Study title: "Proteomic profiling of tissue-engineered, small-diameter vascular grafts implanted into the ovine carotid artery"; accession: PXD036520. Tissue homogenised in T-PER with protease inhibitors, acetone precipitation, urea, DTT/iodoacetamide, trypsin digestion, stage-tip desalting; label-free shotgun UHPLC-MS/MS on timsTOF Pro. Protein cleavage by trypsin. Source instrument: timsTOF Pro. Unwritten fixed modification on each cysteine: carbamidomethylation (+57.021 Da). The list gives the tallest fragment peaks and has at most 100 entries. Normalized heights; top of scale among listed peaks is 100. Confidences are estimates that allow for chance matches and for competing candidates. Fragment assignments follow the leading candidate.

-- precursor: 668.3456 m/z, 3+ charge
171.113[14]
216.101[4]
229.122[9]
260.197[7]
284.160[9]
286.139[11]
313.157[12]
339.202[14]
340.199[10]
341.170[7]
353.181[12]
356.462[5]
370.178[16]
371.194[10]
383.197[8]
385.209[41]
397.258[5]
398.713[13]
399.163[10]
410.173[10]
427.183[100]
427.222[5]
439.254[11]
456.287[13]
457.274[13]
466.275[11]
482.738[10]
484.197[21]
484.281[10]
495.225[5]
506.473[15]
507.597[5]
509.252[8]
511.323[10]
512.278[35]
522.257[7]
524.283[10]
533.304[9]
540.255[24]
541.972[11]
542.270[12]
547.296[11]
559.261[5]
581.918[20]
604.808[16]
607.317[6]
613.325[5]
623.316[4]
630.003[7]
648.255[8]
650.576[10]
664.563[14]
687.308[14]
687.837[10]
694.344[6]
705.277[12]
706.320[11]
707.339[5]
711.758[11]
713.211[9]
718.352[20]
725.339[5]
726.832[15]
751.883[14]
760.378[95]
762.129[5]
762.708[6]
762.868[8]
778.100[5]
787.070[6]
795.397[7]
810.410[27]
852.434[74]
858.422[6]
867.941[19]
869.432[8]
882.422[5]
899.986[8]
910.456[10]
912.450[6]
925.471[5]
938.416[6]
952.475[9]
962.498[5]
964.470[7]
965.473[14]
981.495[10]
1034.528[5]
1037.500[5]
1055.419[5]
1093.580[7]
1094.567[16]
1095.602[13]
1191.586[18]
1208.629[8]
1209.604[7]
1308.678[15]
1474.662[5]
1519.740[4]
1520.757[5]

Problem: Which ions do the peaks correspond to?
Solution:
260.197	y2 +LK
397.258	y3 +H
852.434	y7
1093.580	y9 +IQ
547.296	y9(2+)
604.808	y10(2+) +D
1519.740	y13 +PDV
760.378	y13(2+)
952.475	y17(2+)
385.209	b4
484.281	b5 +V
910.456	b9
1208.629	b12 +IQG
341.170	y5-17(2+)
962.498	y8-18
858.422	y15-18(2+)
1191.586	b12-17
286.139	int(GID)
427.183	int(DVPD)
1520.757	y13 iso1

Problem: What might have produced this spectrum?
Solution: VGIDVPDVDIQGPDWHLK, probability 0.99

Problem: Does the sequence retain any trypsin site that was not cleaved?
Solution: Missed sites: 0.

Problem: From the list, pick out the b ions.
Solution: b4, b5, b9 and b12.

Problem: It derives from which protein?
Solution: PDZ domain-containing protein (JEQ12_011133, A0A835ZU67), residues 777 to 794 (shared; other genes: 1).

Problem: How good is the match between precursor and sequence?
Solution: -0.5 ppm, based on a calculated m/z of 668.3459.